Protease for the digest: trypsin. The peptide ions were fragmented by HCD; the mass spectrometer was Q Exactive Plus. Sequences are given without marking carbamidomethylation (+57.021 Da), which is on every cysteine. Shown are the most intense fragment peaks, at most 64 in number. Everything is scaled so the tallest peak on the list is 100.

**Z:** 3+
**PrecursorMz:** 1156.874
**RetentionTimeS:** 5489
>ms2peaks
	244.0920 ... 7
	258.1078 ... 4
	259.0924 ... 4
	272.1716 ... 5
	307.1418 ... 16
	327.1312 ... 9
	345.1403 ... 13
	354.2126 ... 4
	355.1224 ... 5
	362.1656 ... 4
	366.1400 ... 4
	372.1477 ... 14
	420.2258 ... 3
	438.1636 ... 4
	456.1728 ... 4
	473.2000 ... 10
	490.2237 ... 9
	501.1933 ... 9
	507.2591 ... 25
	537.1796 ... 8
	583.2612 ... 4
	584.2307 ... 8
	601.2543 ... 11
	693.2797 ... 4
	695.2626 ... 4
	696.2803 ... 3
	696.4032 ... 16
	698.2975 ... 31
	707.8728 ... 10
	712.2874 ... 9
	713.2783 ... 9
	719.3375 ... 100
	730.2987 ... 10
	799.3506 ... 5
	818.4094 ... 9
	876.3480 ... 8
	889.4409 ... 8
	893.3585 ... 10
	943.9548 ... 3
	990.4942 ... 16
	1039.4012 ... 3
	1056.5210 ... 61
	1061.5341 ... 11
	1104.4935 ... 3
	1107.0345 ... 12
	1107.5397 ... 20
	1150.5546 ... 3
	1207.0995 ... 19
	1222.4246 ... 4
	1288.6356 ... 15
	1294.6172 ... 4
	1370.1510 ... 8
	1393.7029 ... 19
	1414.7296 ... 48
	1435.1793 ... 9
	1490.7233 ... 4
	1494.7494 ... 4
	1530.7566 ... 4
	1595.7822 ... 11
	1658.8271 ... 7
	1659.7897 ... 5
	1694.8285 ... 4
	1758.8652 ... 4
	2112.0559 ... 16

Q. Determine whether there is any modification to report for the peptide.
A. Nope.

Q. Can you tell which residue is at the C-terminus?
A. It is lysine (K).

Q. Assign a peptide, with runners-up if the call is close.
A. TQDQQEYYVTTPGAEVEDPQKATAVPDSLCK (prob. 98%)

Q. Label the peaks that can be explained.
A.
y2: 307.1418
y3: 420.2258
y4: 507.2591
y6: 719.3375
y7: 818.4094
y8: 889.4409
y9: 990.4942
y10: 1061.5341
y13: 1414.7296
y13 2+: 707.8728
y15: 1658.8271
y17 2+: 943.9548
y20: 2112.0559
y20 2+: 1056.5210
y21 2+: 1107.0345
y23 2+: 1207.0995
y24 2+: 1288.6356
y25 2+: 1370.1510
b3: 345.1403
b4: 473.2000
b5: 601.2543
b6: 730.2987
b7: 893.3585
y4-NH3: 490.2237
b3-H2O: 327.1312
b4-NH3: 456.1728
b5-NH3: 584.2307
b6-H2O: 712.2874
b6-NH3: 713.2783
b7-NH3: 876.3480
b8-NH3: 1039.4012
internal QD: 244.0920
internal QE: 258.1078
internal PQK: 354.2126
internal DQQE: 501.1933
y21 2+ iso1: 1107.5397

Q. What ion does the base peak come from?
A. At m/z 719.3375 the ion is y6, which denotes the last 6 residues (PDSLCK), charge 1+.

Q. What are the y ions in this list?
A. y2, y3, y4, y6, y7, y8, y9, y10, y13, y15, y17, y20, y21, y23, y24 and y25.

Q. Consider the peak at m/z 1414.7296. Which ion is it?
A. The peak at m/z 1414.7296 belongs to y13, i.e. the last 13 residues (PQKATAVPDSLCK), charge 1+.